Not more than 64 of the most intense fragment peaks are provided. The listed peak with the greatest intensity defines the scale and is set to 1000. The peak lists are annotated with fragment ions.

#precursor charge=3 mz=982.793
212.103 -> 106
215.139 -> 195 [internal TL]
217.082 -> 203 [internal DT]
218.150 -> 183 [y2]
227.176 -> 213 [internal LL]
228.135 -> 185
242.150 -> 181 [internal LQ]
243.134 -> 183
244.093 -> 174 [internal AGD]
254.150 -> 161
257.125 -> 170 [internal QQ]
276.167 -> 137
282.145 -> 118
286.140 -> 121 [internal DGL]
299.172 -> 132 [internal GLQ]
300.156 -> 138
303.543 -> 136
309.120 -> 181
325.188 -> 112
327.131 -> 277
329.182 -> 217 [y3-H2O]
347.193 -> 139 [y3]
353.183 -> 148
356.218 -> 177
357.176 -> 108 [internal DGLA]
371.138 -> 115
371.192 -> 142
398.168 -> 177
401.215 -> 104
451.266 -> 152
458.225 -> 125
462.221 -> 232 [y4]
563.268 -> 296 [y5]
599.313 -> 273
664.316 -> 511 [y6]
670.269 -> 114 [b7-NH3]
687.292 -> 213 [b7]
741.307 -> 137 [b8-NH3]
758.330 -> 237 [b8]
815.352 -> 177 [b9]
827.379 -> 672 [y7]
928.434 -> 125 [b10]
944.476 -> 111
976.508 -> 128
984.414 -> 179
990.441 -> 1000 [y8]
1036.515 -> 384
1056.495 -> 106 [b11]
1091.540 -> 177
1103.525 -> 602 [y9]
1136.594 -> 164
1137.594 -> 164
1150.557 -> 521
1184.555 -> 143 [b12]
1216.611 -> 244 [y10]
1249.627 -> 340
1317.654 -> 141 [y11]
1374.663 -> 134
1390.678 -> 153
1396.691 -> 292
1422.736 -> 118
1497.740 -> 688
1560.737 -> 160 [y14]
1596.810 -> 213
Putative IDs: {"NADTDGLAGLQQMAGDATLLYYTTDEAK": "secure, 99%"}
PTMs: none
Calculated mass: 2945.3600 Da
Share of listed intensity explained: 51%
Bond coverage: 17 of 27
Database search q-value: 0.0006
Protein match: 1,4-dihydroxy-2-naphthoyl-CoA synthase (menB, Q99V48)
Location: 225-252
Neutral mass: 2945.357 Da
Termini: one end was not made by the enzyme

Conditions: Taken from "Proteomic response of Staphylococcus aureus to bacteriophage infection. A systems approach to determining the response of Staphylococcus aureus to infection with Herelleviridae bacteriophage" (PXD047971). The sample analysed here came from Staphylococcus aureus. Cells were lysed with lysostaphin and deoxycholate, reduced with TCEP, alkylated with chloroacetamide, precipitated with chloroform-methanol, digested with trypsin and desalted on C18. Analysis was by nanoLC reversed-phase C18 on a Q Exactive HF-X with nano-ESI. The sample: strain: SA191REV (sequence type 239); material: cells; medium: LB. Digestion: trypsin.